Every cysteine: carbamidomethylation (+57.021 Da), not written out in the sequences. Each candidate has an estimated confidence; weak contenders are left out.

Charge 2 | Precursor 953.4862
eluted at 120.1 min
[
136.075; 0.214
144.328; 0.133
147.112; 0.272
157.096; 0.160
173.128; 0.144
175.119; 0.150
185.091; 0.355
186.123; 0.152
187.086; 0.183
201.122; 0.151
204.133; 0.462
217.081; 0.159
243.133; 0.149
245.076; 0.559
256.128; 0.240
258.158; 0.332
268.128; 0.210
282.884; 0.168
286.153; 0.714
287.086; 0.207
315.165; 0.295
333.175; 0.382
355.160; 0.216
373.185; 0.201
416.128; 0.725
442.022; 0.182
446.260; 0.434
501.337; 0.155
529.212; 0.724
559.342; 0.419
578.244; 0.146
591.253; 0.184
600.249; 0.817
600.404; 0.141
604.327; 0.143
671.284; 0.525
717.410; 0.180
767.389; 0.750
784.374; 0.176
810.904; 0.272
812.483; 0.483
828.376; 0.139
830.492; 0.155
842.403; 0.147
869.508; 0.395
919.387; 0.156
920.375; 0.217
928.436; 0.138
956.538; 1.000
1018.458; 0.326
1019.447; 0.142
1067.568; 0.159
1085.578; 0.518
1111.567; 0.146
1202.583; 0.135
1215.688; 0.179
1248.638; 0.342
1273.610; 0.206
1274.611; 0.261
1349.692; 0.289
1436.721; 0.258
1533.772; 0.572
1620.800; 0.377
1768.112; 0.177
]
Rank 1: VWSPSTYESGPGVLLEGK
Probability: 99%
Calculated mass: 1904.9520 Da
Explained intensity: 54%
Species: Sparus aurata
Stretches of unproven order: V1-W2, P11-V13
Identified fragments: y1 +K (147.112) | y2 +G (204.133) | y3 +E (333.175) | y4 +L (446.260) | y5 +L (559.342) | y8 +PGV (812.483) | y9 +G (869.508) | y10 +S (956.538) | y11 +E (1085.578) | y12 +Y (1248.638) | y13 +T (1349.692) | y14 +S (1436.721) | y15 +P (1533.772) | y15++ (767.389) | y16 +S (1620.800) | y16++ (810.904) | b2 +VW (286.153) | b3 +S (373.185) | y2-H2O (186.123) | y3-H2O (315.165) | y11-H2O (1067.568) | b9-H2O (1019.447) | a2 (258.158) | internal GV (157.096) | internal SP (185.091) | internal ES (217.081) | internal LE (243.133) | internal PSTYE (578.244) | immonium Y (136.075)
Further peaks fit a co-eluting peptide: VDSFNEGQTVILTLQDK/2 at m/z 953.99, with y5 (604.327) | y6 (717.410) | y7 (830.492) | y11 (1215.688)

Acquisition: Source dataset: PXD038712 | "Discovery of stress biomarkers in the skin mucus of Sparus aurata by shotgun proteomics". Source species: Sparus aurata. Sample details: material: skin mucus; treatment: hypoxia. Proteolysis was carried out with trypsin. Mass spectrometer used: Q Exactive.